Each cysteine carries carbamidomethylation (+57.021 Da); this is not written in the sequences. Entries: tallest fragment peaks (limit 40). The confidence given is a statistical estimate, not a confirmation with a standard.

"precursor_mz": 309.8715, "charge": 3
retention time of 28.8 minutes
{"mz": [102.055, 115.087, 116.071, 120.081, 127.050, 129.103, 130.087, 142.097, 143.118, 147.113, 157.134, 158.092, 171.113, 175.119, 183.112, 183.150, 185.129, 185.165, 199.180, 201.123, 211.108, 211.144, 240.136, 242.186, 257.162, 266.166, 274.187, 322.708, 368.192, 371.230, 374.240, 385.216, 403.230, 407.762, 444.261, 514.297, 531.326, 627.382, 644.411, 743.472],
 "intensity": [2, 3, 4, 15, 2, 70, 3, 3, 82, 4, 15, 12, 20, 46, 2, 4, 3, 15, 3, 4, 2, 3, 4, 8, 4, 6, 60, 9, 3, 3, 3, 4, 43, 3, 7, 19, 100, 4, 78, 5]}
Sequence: IAVIKEVR
Match confidence: 0.99
Modified residues: none
Mass error: +1.5 ppm
Explained intensity: 78%
Precursor neutral mass: 926.593 Da
Stretches of unproven order: none
Annotated peaks: 175.12 (y1); 274.19 (y2); 403.23 (y3); 531.33 (y4); 266.17 (y4++); 644.41 (y5); 322.71 (y5++); 743.47 (y6); 407.76 (y7++); 185.13 (b2); 158.09 (y1-NH3); 257.16 (y2-NH3); 385.22 (y3-H2O); 514.30 (y4-NH3); 627.38 (y5-NH3); 157.13 (a2); 143.12 (internal-AV-CO); 171.11 (internal-AV); 242.19 (internal-IK); 371.23 (internal-IKE); 102.06 (imm(E))

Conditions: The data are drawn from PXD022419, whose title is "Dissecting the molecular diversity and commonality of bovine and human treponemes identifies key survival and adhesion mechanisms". Experimental condition: material: cell pellet. The protease here was trypsin. Data were collected on Q Exactive.